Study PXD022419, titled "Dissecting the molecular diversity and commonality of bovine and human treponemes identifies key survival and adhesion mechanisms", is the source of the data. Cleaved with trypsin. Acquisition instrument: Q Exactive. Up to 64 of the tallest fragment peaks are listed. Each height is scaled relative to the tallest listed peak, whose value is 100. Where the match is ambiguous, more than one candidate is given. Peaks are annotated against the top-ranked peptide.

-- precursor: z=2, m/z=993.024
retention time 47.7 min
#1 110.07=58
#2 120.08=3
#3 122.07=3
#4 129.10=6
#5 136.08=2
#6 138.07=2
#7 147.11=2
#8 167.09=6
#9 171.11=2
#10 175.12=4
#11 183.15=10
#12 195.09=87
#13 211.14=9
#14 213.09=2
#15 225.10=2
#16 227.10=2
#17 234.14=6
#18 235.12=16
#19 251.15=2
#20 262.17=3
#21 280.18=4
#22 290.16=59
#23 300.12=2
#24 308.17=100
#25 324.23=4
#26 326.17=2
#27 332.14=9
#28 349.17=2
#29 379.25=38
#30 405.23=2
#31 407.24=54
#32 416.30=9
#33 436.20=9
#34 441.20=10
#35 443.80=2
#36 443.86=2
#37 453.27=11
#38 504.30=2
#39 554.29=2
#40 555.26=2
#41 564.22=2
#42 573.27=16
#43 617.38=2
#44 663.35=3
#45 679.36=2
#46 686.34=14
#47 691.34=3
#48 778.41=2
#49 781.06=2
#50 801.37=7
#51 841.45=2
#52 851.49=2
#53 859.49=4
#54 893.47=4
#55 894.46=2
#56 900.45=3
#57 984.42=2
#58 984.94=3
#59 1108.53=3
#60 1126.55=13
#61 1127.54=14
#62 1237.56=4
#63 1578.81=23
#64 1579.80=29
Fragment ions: y_1 147.11; y_3 349.17; y_4 436.20; y_5 573.27; y_6 686.34; y_7 801.37; y_8 900.45; y_10 1126.55; y_14 1578.81; b_2 195.09; b_3 308.17; b_4 407.24; b_5 504.30; b_6 617.38; y_1-18 129.10; y_5-18 555.26; y_10-18 1108.53; y_11-18 1237.56; b_3-18 290.16; a_2 167.09; a_3 280.18; a_4 379.25; internal GL 171.11; internal PI-28 183.15; internal PI 211.14; internal HS 225.10; internal EP 227.10; internal IH 251.15; internal PII 324.23; internal PEV 326.17; internal PEVD 441.20; internal PIIE 453.27; internal PEVDI 554.29; internal PEVDIH 691.34; y_14 M+1 1579.80
Peptide: HGLVPIIEPEVDIHSSDK
Match probability: 99%
Modifications: none
Elemental formula: C88H141N23O29
Monoisotopic mass: 1984.0266 Da
Bond coverage: 13 of 17
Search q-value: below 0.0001
From protein: Fructose-bisphosphate aldolase class 1 (fda, A0AA87NQC8)
Protein positions: 169-186
Observed mass: 1984.033 Da
Residues the ladder does not order: H1-G2, I7-E8, P9-E10, S16-D17